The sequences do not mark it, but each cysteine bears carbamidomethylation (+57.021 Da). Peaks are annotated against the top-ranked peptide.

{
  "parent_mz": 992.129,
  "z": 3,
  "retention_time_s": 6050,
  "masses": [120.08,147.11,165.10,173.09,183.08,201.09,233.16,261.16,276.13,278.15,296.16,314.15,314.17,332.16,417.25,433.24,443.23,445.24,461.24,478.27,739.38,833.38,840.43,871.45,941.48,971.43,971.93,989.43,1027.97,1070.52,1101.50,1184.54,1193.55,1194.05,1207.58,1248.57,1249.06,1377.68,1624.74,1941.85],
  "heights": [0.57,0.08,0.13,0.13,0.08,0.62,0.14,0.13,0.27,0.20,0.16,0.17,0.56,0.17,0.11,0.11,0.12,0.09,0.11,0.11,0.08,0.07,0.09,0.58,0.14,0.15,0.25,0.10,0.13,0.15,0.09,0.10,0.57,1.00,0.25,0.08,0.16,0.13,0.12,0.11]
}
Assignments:
147.11 y1
278.15 y2
478.27 y4
739.38 y6
840.43 y7
941.48 y8
1070.52 y9
1207.58 y10
1377.68 y12
1624.74 y14
1941.85 y17
971.43 y17++
1027.97 y18++
1101.50 y19++
1193.55 y21++
201.09 b2
314.17 b3
461.24 b4
1249.06 b22++
1184.54 y21-H2O++
1248.57 y22-H2O++
183.08 b2-H2O
296.16 b3-H2O
443.23 b4-H2O
173.09 a2
433.24 a4
233.16 int. LF-CO
261.16 int. LF
276.13 int. FQ
314.15 int. PSF-H2O
332.16 int. PSF
445.24 int. PSFL
120.08 F immonium
971.93 y17++ isotope
1194.05 y21++ isotope
Peptide call: EALFQPSFLGMESCGIHETTFNSIMK [0.99]
Elemental formula: C131H200N32O41S3
Theoretical neutral mass: 2973.3711 Da
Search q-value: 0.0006
Specificity: one end was not made by the enzyme

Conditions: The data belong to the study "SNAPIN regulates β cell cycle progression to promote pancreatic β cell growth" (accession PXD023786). The specimen is from Mus musculus. Proteolytic enzyme: trypsin. Acquisition details: instrument Orbitrap Fusion Lumos, fragmentation HCD.